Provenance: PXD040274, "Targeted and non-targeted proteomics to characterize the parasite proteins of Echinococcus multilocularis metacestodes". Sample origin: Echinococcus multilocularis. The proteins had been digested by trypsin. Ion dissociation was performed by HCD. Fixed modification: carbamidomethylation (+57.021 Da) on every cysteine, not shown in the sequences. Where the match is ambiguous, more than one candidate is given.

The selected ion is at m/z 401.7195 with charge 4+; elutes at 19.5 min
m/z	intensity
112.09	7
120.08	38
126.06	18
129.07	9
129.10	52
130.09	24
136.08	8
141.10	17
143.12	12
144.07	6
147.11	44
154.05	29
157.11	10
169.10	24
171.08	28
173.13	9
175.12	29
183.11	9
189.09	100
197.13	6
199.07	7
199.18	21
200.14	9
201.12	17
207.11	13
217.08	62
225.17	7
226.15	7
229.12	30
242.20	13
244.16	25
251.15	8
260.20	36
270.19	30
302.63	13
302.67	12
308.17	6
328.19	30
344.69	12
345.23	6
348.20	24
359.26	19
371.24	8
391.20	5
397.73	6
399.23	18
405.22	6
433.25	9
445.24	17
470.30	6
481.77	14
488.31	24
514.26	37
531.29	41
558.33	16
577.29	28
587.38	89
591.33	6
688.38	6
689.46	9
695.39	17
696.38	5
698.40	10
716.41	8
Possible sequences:
1. RLEDQPAVHISNPK, 99%
Modifications: none
Mass error: +0.7 ppm
Share of listed intensity explained: 30%
Bond coverage: 11 of 13
Protein's organism: Echinococcus multilocularis
Residues the ladder does not order: R1-L2, S11-N12
Peaks accounted for:
112.09,imm R-17
129.10,y1-18
130.09,y1-17
147.11,y1
226.15,y2-18
242.20,a2
244.16,y2
270.19,b2
308.17,internal AVH
348.20,y6^2
371.24,a3
397.73,y7^2
399.23,b3
405.22,internal PAVH
433.25,y8^2
445.24,y4
481.77,y9^2
514.26,b4
558.33,y5
695.39,y6